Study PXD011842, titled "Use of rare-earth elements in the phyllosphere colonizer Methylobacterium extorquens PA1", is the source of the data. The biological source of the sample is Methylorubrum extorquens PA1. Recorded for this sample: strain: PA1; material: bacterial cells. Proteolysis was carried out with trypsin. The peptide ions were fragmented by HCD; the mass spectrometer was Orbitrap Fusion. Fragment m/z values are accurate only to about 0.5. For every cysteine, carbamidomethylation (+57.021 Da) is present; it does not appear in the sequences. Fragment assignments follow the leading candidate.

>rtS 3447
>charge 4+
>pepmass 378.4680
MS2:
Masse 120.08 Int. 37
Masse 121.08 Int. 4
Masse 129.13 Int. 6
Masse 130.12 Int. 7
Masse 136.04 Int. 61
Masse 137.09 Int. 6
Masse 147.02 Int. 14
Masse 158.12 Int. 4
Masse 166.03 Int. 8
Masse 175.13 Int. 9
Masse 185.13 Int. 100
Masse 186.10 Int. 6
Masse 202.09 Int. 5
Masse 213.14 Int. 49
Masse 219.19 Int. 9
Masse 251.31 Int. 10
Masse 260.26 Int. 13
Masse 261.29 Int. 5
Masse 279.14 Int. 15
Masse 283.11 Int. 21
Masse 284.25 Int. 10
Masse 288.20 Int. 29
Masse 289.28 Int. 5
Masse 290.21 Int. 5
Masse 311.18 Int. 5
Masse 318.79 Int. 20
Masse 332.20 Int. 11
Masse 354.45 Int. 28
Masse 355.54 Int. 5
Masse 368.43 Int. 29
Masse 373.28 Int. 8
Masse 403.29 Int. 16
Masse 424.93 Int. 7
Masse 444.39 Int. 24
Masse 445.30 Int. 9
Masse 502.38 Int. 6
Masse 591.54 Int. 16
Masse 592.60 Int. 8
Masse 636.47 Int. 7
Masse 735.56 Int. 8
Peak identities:
mz,ion
175.13,y1 +R
288.20,y2 +L
403.29,y3 +D
332.20,y5^2+ +FI
136.04,b2^2+ +IR
636.47,b6
318.79,b6^2+
213.14,b6^3+
735.56,b7 +V
368.43,b7^2+
424.93,b8^2+ +L
158.12,y1-17
120.08,imm. F
Rank 1: IRDHGGVLFIDLR - very strong
PTMs: none | Molecular formula: C68H111N21O18 | Monoisotopic mass: 1509.8416 Da | Matched intensity: 45% | Organism: Methylorubrum extorquens | Neutral mass: 1509.843 Da